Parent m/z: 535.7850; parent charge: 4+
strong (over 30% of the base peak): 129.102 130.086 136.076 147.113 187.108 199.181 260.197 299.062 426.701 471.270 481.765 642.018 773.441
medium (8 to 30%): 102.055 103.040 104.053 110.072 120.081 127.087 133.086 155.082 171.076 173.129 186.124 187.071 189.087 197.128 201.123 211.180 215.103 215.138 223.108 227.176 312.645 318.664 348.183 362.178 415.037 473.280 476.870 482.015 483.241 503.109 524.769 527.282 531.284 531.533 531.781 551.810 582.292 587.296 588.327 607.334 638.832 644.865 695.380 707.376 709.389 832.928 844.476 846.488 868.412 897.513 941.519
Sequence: TDHRNVELTEVGPRFELK (prob. 99%)
Mods: none | Chemical formula: C93H150N28O30 | Calculated monoisotopic mass: 2139.1073 Da | Explained intensity: 43% | Cleavages seen: 9 of 17 | Protein match: U3 small nucleolar ribonucleoprotein protein IMP4 (IMP4, Q96G21) | Precursor neutral mass: 2139.111 Da
Assignments: {"y1": 147.113, "y2": 260.197, "y7": 846.488, "y8(2+)": 473.280, "y10(2+)": 588.327, "y11(2+)": 644.865, "y12(2+)": 709.389, "y16(3+)": 642.018, "y16(4+)": 481.765, "b5(2+)": 312.645, "b6(2+)": 362.178, "b7(2+)": 426.701, "b8(2+)": 483.241, "y1-H2O": 129.102, "y1-NH3": 130.086, "a2": 189.087, "prec-H2O(4+)": 531.284, "prec-NH3(4+)": 531.533, "immonium E": 102.055, "immonium H": 110.072, "immonium F": 120.081, "y16(4+)+i": 482.015, "prec-NH3(4+)+i": 531.781}

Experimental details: The sample was obtained from Homo sapiens. enzyme=trypsin. Fragmentation type: HCD.